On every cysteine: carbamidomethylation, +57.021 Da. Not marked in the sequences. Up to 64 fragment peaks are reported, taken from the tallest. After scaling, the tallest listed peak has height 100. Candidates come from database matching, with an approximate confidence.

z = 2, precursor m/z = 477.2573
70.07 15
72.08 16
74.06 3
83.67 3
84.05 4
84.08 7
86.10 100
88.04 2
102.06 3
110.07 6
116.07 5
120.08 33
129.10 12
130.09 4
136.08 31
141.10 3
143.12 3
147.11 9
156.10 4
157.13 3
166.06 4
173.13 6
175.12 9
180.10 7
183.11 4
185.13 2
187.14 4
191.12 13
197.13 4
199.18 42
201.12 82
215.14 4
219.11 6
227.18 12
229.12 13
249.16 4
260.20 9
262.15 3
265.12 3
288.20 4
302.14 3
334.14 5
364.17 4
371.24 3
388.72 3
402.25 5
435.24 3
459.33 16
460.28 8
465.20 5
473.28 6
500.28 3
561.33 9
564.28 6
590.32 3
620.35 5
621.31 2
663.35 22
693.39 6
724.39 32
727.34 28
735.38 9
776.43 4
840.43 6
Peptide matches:
  LLYEM[Oxidation]LR, probability 99%
Elemental formula: C43H72N10O12S | Calculated monoisotopic mass: 952.5052 Da | Precursor error: -5.4 ppm | Bond coverage: 6 of 6 | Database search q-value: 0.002
Fragment matches: imm. E-H2O 84.05, imm. L/I 86.10, imm. E 102.06, imm. Y 136.08, y1 175.12, a2 199.18, b2 227.18, y2 288.20, y5^2 364.17, y3-CH4SO 371.24, y3 435.24, y4-CH4SO 500.28, y4 564.28, y5-CH4SO 663.35, y5 727.34, y6-CH4SO 776.43, y6 840.43

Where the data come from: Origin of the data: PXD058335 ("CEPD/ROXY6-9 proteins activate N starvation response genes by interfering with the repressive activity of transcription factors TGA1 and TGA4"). The biological material was derived from Arabidopsis thaliana. Experimental condition: strain: Col-0; material: root; treatment: biotin 150 µM, 1 h; extract: streptavidin pull-down of biotinylated proteins. The protease here was trypsin. Measurements were performed with Q Exactive HF as the instrument. Multiply charged fragments may be listed at their singly charged m/z, since the data were charge-deconvoluted.